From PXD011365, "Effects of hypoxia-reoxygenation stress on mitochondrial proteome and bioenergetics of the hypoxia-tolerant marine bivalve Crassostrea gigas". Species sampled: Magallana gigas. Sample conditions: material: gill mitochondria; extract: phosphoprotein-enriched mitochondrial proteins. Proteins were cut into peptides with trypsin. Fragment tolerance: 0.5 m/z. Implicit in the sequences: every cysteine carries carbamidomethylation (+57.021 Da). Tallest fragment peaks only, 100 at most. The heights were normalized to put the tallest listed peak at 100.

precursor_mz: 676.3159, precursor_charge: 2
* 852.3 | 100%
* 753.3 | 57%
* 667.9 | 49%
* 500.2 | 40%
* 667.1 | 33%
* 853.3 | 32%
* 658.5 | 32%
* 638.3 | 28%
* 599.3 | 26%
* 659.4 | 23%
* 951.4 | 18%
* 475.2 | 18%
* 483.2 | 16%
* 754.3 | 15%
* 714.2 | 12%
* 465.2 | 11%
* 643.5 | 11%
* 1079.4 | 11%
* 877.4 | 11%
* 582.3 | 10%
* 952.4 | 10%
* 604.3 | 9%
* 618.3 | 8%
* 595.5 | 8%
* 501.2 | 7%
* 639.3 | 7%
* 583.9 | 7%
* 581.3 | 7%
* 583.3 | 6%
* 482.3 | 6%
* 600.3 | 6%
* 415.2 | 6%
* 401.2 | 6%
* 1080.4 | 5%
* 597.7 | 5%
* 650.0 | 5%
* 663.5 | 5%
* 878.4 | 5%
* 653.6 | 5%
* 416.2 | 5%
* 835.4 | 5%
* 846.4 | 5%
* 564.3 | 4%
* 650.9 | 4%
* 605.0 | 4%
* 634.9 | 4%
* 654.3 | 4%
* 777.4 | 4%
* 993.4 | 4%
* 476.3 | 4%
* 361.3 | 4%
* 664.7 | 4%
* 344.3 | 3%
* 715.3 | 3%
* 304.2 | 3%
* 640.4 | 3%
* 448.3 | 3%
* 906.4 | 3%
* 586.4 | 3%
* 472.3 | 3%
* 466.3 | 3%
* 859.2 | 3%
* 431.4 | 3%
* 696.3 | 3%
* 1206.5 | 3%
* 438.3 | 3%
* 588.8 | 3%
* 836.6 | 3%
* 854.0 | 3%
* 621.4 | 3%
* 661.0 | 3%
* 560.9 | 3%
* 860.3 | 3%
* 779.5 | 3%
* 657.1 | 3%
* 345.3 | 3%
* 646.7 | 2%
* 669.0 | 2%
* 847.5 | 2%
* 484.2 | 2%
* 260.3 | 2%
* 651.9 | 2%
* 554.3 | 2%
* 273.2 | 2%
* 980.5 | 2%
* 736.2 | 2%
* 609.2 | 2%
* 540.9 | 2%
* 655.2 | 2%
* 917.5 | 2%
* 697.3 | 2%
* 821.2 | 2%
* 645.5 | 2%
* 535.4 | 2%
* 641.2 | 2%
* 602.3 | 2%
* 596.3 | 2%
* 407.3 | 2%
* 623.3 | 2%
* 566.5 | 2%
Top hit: GSQQVVDYNGER
Confidence in the match: 0.99
Next best: nothing close
Molecular formula: C55H86N18O22 | Theoretical neutral mass: 1350.6164 Da | Error: +0.6 ppm | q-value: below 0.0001 | Observed mass: 1350.617 Da | Order taken from the database: G1-S2, E11-R12
Marked peaks:
  852.3 y7
  753.3 y6
  500.2 b5
  667.1 p-H2O^2
  853.3 y7+i
  638.3 y5
  599.3 b6
  951.4 y8
  475.2 y4
  483.2 b5-NH3
  754.3 y6+i
  714.2 b7
  1079.4 y9
  877.4 b8
  582.3 b6-NH3
  952.4 y8+i
  604.3 y10^2
  501.2 b5+i
  639.3 y5+i
  581.3 b6-H2O
  482.3 b5-H2O
  600.3 b6+i
  401.2 b4
  1080.4 y9+i
  878.4 b8+i
  835.4 y7-NH3
  361.3 y3
  715.3 b7+i
  304.2 y2
  696.3 b7-H2O
  836.6 y7-NH3+i
  484.2 b5-NH3+i
  273.2 b3
  736.2 y6-NH3